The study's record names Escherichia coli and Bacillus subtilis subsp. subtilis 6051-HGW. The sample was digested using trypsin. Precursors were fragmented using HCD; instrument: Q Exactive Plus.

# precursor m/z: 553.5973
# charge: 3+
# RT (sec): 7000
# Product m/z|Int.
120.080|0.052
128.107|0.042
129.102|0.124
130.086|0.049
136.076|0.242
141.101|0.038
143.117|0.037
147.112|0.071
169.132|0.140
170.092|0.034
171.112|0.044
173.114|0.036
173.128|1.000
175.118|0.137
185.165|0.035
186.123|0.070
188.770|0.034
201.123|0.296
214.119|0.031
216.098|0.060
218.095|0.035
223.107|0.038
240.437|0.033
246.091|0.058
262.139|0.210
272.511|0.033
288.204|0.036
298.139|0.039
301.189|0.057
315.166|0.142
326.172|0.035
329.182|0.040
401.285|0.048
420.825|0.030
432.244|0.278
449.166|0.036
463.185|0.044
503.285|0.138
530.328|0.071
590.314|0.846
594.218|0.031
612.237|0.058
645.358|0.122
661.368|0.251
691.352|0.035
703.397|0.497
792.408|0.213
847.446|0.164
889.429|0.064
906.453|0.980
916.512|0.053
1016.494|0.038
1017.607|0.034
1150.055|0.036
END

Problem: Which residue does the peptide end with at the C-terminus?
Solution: Lysine (K)

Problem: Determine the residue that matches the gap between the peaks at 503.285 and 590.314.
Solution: Between the peaks lies a gap of 87.029, matching serine (S), for which the residue mass is 87.032.

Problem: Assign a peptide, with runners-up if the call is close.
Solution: YSTEMMNVISAGLDK (99%)

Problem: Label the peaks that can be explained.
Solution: 590.31 y6, 703.40 y7, 432.24 y4, 136.08 Y immonium, 262.14 y2, 503.29 y5, 129.10 y1-H2O, 147.11 y1, 216.10 SAG internal, 612.24 b5, 916.51 y9, 130.09 y1-NH3, 463.19 b4-H2O, 329.18 ISAG internal, 223.11 a2, 594.22 b5-H2O
Probable second peptide in the scan: TVNMMELIR/2 at m/z 553.79, with 175.12 y1, 201.12 b2, 288.20 y2, 315.17 b3, 401.29 y3, 530.33 y4, 661.37 y5, 792.41 y6, 906.45 y7